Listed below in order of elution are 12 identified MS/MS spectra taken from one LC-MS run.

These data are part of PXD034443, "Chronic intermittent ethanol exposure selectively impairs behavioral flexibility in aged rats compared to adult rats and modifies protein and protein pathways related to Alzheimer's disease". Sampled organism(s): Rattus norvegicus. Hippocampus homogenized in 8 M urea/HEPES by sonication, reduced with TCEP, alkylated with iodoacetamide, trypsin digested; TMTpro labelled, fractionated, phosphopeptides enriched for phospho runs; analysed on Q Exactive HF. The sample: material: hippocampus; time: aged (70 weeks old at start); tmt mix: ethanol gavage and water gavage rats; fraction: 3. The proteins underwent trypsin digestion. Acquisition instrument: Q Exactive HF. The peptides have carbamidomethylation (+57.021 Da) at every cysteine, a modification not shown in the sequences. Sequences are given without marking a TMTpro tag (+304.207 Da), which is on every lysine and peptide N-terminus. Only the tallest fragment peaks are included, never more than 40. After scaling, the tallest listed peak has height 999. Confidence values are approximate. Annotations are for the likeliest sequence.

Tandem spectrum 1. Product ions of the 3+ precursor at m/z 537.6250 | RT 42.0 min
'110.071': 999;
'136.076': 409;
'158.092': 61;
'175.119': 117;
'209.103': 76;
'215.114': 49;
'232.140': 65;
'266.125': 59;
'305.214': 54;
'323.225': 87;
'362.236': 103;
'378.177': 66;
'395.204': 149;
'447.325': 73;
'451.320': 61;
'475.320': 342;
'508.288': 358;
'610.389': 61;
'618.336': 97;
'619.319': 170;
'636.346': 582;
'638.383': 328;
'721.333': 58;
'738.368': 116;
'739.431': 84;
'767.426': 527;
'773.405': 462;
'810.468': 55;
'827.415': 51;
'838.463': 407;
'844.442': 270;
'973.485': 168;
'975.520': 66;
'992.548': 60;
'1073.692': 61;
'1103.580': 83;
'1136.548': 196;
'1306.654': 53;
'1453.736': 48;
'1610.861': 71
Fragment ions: 175.119: y1+, 232.140: y2+, 395.204: y3+, 508.288: y4+, 636.346: y5+, 773.405: y6+, 844.442: y7+, 973.485: y8+, 1136.548: y9+, 362.236: b1+, 475.320: b2+, 638.383: b3+, 767.426: b4+, 838.463: b5+, 975.520: b6+, 1103.580: b7+, 158.092: y1-NH3+, 215.114: y2-NH3+, 378.177: y3-NH3+, 619.319: y5-NH3+, 827.415: y7-NH3+, 447.325: a2+, 610.389: a3+, 739.431: a4+, 810.468: a5+, 1610.861: p+, 209.103: int(AH), 266.125: int(HQ), 110.071: H immonium, 136.076: Y immonium, 305.214: whole tag
Best match: GLYEAHQLYGR 0.99
Molecular formula: C67[13C]7H112N18[15N]2O20; Protein match: Glutathione hydrolase 7 (Ggt7, Q99MZ4); Species: Rattus norvegicus

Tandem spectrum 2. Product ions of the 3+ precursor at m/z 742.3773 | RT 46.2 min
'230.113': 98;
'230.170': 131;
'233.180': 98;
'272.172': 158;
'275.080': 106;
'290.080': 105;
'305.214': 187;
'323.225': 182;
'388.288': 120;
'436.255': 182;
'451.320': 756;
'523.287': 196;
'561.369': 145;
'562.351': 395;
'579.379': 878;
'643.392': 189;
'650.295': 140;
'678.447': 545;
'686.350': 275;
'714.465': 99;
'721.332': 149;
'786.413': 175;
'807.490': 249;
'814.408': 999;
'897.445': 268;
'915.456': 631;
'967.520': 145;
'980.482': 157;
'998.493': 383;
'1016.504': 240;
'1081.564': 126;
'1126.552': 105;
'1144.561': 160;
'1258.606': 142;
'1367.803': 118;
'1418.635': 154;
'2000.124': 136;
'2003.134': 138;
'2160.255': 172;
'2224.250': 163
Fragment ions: 451.320: y1+, 579.379: y2+, 678.447: y3+, 807.490: y4+, 967.520: y5+, 1081.564: y6+, 436.255: b1+, 523.287: b2+, 686.350: b3+, 814.408: b5+, 915.456: b6+, 1016.504: b7+, 1144.561: b8+, 1258.606: b9+, 1418.635: b10+, 561.369: y2-H2O+, 562.351: y2-NH3+, 897.445: b6-H2O+, 998.493: b7-H2O+, 1126.552: b8-H2O+, 786.413: a5+, 230.113: int(TQ), 275.080: int(NC), 290.080: int(CE), 305.214: whole tag
Best match: MSYGATTQNCEVQK 0.99
Molecular formula: C81[13C]14H155N21[15N]4O31S2; Protein match: Vesicular glutamate transporter 3 (Slc17a8, Q7TSF2); Species: Rattus norvegicus

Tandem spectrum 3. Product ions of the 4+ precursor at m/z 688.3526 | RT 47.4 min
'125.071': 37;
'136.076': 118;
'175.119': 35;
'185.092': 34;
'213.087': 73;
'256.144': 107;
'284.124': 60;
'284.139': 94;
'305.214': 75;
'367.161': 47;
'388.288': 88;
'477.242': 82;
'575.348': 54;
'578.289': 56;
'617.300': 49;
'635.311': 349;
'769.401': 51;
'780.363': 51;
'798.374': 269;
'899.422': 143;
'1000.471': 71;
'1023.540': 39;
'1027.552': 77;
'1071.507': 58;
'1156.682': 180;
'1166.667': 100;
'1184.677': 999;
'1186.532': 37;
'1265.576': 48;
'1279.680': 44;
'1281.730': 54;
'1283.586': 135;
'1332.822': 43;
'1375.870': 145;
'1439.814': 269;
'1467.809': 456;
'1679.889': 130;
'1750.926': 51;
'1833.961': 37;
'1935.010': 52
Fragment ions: 175.119: y1+, 477.242: y5+, 578.289: y6+, 635.311: y7+, 798.374: y8+, 899.422: y9+, 1000.471: y10+, 1071.507: y11+, 1186.532: y12+, 1283.586: y13+, 1184.677: b6+, 1281.730: b7+, 1467.809: b8+, 1679.889: b10+, 1750.926: b11+, 617.300: y7-H2O+, 780.363: y8-H2O+, 1265.576: y13-H2O+, 1166.667: b6-H2O+, 1833.961: b12-H2O+, 1935.010: b13-H2O+, 1156.682: a6+, 1439.814: a8+, 185.092: int(PD-CO), 213.087: int(PD), 256.144: int(PW-CO), 284.124: int(PDA), 284.139: int(PW), 136.076: Y immonium, 305.214: whole tag
Best match: GSESSKPWPDATTYGTGSASR 0.99
Molecular formula: C106[13C]14H186N28[15N]4O41

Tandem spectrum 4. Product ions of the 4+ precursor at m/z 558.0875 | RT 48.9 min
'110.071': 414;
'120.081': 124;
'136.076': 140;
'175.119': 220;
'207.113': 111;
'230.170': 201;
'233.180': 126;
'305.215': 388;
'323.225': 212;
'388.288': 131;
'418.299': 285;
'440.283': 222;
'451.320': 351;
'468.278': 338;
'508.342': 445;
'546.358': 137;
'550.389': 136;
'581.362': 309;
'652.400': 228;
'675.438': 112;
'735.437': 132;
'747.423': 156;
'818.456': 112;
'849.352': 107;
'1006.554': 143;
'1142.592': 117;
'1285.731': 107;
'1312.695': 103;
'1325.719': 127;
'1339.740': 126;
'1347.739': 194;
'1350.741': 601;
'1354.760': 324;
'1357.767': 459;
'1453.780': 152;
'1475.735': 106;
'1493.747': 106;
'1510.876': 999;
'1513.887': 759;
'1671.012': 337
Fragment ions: 451.320: y1+, 550.389: y2+, 1325.719: b6+, 1453.780: b7+, 305.215: whole tag
Best match: TKEEDNQLIVK 0.90
Molecular formula: C80[13C]21H172N18[15N]6O30; Protein match: CD82 antigen (Cd82, O70352); Species: Rattus norvegicus

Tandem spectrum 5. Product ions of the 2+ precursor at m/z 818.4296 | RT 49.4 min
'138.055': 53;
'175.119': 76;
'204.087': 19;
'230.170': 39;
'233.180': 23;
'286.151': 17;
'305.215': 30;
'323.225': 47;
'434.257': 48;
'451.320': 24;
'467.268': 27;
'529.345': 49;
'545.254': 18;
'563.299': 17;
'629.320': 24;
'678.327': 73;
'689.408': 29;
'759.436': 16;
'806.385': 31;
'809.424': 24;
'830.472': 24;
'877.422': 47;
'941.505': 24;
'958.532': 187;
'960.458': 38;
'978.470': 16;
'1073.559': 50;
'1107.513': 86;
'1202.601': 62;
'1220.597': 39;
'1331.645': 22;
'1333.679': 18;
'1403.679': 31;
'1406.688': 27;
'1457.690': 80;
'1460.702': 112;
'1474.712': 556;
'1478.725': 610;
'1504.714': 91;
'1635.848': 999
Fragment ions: 175.119: y1+, 529.345: y4+, 759.436: y6+, 830.472: y7+, 958.532: y8+, 1073.559: y9+, 1202.601: y10+, 434.257: b1+, 563.299: b2+, 678.327: b3+, 806.385: b4+, 877.422: b5+, 978.470: b6+, 1107.513: b7+, 1220.597: b8+, 1333.679: b9+, 286.151: y2-NH3+, 941.505: y8-NH3+, 960.458: b6-H2O+, 809.424: p-H2O++, 1635.848: p+, 305.215: whole tag
Best match: EEDQATEILQR 0.99
Molecular formula: C62[13C]7H115N17[15N]2O26; Protein match: Solute carrier family 2, facilitated glucose transporter member 3 (Slc2a3, Q07647); Species: Rattus norvegicus

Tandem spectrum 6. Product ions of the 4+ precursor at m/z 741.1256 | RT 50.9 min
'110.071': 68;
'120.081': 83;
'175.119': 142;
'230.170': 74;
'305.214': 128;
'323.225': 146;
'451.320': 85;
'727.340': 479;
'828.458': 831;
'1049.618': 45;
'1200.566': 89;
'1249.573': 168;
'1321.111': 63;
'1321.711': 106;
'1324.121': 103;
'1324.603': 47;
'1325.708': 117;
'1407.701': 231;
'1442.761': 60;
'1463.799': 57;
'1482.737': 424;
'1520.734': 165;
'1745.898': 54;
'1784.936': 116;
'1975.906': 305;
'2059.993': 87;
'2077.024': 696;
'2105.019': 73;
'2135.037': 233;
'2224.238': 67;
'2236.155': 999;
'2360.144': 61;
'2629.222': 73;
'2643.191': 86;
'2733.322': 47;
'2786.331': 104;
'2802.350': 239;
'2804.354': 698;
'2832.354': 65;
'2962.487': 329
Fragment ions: 175.119: y1+, 828.458: y7+, 1200.566: y10+, 727.340: b3+, 1442.761: b7+, 120.081: F immonium, 305.214: whole tag
Best match: FCDPGKEYRPCDPQLVSER 0.90
Molecular formula: C116[13C]14H203N31[15N]4O39S2; Protein match: Spectrin beta chain, non-erythrocytic 2 (Sptbn2, Q9QWN8); Species: Rattus norvegicus

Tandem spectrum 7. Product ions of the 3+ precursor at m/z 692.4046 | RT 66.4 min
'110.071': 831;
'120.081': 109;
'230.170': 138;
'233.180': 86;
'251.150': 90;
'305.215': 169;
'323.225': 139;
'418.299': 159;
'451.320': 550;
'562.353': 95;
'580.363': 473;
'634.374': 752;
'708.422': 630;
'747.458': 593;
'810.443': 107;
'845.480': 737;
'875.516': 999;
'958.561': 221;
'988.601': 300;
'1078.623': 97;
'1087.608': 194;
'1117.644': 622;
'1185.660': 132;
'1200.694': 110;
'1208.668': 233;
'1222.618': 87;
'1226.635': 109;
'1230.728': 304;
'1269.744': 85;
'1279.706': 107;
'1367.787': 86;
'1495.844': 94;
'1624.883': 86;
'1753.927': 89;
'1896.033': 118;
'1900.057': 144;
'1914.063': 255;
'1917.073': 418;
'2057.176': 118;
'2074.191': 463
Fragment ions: 451.320: y1+, 580.363: y2+, 708.422: y3+, 845.480: y4+, 958.561: y5+, 1087.608: y6+, 1200.694: y7+, 418.299: b1+, 634.374: b3+, 747.458: b4+, 875.516: b5+, 988.601: b6+, 1117.644: b7+, 1230.728: b8+, 1367.787: b9+, 1495.844: b10+, 1624.883: b11+, 562.353: y2-H2O+, 251.150: int(LH), 110.071: H immonium, 305.215: whole tag
Best match: LTDIQIELHQEK 0.99
Molecular formula: C80[13C]14H157N19[15N]4O28; Protein match: Janus kinase and microtubule interacting protein 2 (Jakmip2, A0A0G2JT21); Species: Rattus norvegicus

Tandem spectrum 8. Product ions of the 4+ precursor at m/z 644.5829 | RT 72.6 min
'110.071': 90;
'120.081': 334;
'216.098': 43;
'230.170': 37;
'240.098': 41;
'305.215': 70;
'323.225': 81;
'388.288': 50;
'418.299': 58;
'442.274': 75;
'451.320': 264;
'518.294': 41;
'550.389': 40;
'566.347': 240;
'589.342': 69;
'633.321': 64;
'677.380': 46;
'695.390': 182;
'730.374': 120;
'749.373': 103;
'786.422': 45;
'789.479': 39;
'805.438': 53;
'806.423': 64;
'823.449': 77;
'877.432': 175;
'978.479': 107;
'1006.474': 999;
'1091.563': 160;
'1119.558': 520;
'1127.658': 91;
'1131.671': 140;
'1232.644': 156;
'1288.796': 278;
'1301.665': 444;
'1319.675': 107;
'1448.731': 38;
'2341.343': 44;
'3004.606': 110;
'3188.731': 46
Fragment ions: 451.320: y1+, 566.347: y2+, 695.390: y3+, 823.449: y4+, 442.274: b1+, 589.342: b2+, 749.373: b3+, 877.432: b4+, 1006.474: b5+, 1119.558: b6+, 1232.644: b7+, 1319.675: b8+, 677.380: y3-H2O+, 805.438: y4-H2O+, 806.423: y4-NH3+, 1091.563: y7-H2O+, 1301.665: b8-H2O+, 1448.731: b9-H2O+, 978.479: a5+, 216.098: int(SQ), 110.071: H immonium, 120.081: F immonium, 305.215: whole tag
Best match: HFCQEILSFASQQEDK 0.99
Molecular formula: C101[13C]14H177N25[15N]4O35S; Protein match: Trafficking protein particle complex subunit 10 (Trappc10, F1MAQ4); Species: Rattus norvegicus

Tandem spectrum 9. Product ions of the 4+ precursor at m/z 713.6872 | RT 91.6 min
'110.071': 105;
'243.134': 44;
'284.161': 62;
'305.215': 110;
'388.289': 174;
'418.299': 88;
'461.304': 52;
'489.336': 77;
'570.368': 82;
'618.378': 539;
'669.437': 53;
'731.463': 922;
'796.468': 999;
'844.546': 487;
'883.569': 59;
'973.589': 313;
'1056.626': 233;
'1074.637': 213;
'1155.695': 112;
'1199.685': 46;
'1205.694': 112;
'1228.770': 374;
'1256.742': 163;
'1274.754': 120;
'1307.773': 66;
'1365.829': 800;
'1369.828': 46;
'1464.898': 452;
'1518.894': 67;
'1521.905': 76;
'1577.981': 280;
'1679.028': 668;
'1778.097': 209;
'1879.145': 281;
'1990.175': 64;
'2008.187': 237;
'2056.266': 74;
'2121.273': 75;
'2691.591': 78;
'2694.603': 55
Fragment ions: 796.468: y7+, 1228.770: y8+, 1365.829: y9+, 1464.898: y10+, 1577.981: y11+, 1679.028: y12+, 1778.097: y13+, 1879.145: y14+, 2008.187: y15+, 2121.273: y16+, 418.299: b1+, 489.336: b2+, 618.378: b3+, 731.463: b4+, 844.546: b5+, 973.589: b6+, 1074.637: b7+, 1274.754: b9+, 2056.266: b13+, 1990.175: y15-H2O+, 1056.626: b7-H2O+, 1155.695: b8-H2O+, 1256.742: b9-H2O+, 1369.828: b10-H2O+, 243.134: int(EL), 284.161: int(PVS), 570.368: int(HK), 669.437: int(VHK), 110.071: H immonium, 305.215: whole tag
Best match: IAELLETVTLVHKPVSLQPR 0.99
Molecular formula: C118[13C]14H225N29[15N]4O35; Protein match: Ubiquitin carboxyl-terminal hydrolase 10 (Usp10, Q3KR59); Species: Rattus norvegicus

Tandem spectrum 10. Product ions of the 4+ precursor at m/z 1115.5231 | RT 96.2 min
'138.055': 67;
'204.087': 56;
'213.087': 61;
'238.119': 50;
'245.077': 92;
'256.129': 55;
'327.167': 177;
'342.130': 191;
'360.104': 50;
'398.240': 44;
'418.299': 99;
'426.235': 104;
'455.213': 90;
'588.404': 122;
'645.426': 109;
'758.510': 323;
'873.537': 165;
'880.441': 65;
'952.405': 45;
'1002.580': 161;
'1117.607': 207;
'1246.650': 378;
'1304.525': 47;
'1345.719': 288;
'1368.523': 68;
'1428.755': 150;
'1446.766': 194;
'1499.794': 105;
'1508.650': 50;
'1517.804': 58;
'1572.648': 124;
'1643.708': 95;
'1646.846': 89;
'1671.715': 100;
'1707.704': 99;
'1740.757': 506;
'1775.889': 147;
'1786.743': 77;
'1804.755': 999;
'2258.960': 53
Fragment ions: 952.405: y8+, 1368.523: y12+, 1707.704: y15+, 1804.755: y16+, 2258.960: y20+, 418.299: b1+, 588.404: b3+, 645.426: b4+, 758.510: b5+, 873.537: b6+, 1002.580: b7+, 1117.607: b8+, 1246.650: b9+, 1345.719: b10+, 1446.766: b11+, 1517.804: b12+, 1646.846: b13+, 1775.889: b14+, 1304.525: y12-CH4SO+, 1643.708: y15-CH4SO+, 1740.757: y16-CH4SO+, 1786.743: y16-H2O+, 1428.755: b11-H2O+, 1499.794: b12-H2O+, 213.087: int(PD), 238.119: int(PSA-H2O), 245.077: int(DE), 256.129: int(PSA), 327.167: int(PSAA), 342.130: int(PDE), 360.104: int(DED), 426.235: int(PSAAV), 455.213: int(PDEI)
Best match: LGLGIDEDEVTAEEPSAAVPDEIPPLEGDEDASRM(ox)EEVD 0.90
Molecular formula: C181[13C]7H297N43[15N]2O77S

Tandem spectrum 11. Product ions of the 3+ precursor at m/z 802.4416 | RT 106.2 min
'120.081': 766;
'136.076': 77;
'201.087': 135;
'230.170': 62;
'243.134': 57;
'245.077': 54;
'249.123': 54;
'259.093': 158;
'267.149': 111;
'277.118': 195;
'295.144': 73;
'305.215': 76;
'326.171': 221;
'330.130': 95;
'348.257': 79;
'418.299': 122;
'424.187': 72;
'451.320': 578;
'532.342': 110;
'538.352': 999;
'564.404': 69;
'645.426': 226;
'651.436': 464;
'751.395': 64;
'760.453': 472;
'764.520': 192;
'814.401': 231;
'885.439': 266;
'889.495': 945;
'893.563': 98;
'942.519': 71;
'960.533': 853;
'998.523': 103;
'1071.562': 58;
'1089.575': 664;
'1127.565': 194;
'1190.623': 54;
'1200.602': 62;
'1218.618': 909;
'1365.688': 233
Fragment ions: 451.320: y1+, 538.352: y2+, 651.436: y3+, 764.520: y4+, 893.563: y5+, 418.299: b1+, 532.342: b2+, 645.426: b3+, 760.453: b4+, 889.495: b5+, 960.533: b6+, 1089.575: b7+, 1218.618: b8+, 1365.688: b9+, 942.519: b6-H2O+, 1071.562: b7-H2O+, 1200.602: b8-H2O+, 1190.623: a8+, 201.087: int(EA), 243.134: int(EL), 245.077: int(DE), 249.123: int(EF-CO), 259.093: int(EE), 267.149: int(FF-CO), 277.118: int(EF), 295.144: int(FF), 330.130: int(EAE), 424.187: int(EFF), 120.081: F immonium, 305.215: whole tag
Best match: INLDEAEEFFELISK 0.99
Molecular formula: C98[13C]14H175N19[15N]4O34; Protein match: Regulator of G-protein signaling 12 (Rgs12, O08774); Species: Rattus norvegicus

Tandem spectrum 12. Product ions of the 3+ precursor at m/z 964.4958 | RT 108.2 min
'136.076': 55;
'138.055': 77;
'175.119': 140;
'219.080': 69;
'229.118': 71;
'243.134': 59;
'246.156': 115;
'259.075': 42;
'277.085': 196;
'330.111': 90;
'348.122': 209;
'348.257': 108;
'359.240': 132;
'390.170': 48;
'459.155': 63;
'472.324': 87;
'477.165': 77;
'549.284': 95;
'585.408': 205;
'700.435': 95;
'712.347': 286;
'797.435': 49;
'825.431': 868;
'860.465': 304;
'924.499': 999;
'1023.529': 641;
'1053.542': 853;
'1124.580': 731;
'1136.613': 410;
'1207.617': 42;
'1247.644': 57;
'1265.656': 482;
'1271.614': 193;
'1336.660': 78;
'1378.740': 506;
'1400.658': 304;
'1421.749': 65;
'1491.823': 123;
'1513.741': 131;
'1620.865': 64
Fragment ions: 175.119: y1+, 246.156: y2+, 359.240: y3+, 472.324: y4+, 585.408: y5+, 700.435: y6+, 860.465: y7+, 1023.529: y8+, 1136.613: y9+, 1265.656: y10+, 1378.740: y11+, 1491.823: y12+, 1620.865: y13+, 549.284: b2+, 712.347: b3+, 825.431: b4+, 924.499: b5+, 1053.542: b6+, 1124.580: b7+, 1271.614: b8+, 1400.658: b9+, 1513.741: b10+, 1247.644: y10-H2O+, 1207.617: b8-CH4SO+, 1336.660: b9-CH4SO+, 797.435: a4+, 219.080: int(AM(ox)), 229.118: int(VE), 243.134: int(EI), 259.075: int(M(ox)E-H2O), 277.085: int(M(ox)E), 330.111: int(EAM(ox)-H2O), 348.122: int(EAM(ox)), 390.170: int(M(ox)EI), 477.165: int(EAM(ox)E), 136.076: Y immonium
Best match: EDYLVEAM(ox)EILELYCDLLLAR 0.99
Molecular formula: C123[13C]7H208N26[15N]2O41S2; Protein match: IST1 homolog (Ist1, Q568Z6); Species: Rattus norvegicus